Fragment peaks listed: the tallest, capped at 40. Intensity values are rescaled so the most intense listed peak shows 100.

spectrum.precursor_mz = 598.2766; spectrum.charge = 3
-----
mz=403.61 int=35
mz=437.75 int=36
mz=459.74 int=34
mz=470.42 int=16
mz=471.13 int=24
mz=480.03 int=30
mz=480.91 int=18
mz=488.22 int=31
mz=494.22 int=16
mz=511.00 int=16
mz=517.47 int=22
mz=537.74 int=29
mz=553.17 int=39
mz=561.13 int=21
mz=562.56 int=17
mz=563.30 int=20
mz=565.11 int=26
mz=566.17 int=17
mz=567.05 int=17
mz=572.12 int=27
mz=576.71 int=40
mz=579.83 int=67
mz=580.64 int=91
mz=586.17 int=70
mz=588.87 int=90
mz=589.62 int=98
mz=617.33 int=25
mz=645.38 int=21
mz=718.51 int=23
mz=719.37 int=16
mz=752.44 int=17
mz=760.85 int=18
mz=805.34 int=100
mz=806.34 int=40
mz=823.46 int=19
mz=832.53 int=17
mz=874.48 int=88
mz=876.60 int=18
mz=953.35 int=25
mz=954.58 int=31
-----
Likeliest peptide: T(+79.97)GRS(+79.97)AQLLSQYRPR
Confidence: very likely
Alternative assignments: none in contention
Modified residues: phosphorylation on T1 and phosphorylation on S4
Calculated monoisotopic mass: 1791.8182 Da
Precursor error: -5.7 ppm
Bonds covered: 4 of 13
Order not fixed by the main ion series: T1-A5, Q6-L7, Q10-R14
Peak labels: y9++ (580.64), b7 (874.48), b7++ (437.75), b8++ (494.22), b9++ (537.74), b12-H2O++ (752.44), b13-H3PO4++ (760.85)

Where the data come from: The study's record names Rattus norvegicus and Mus musculus. Fragments were measured at unit resolution, so match them within 0.5 m/z.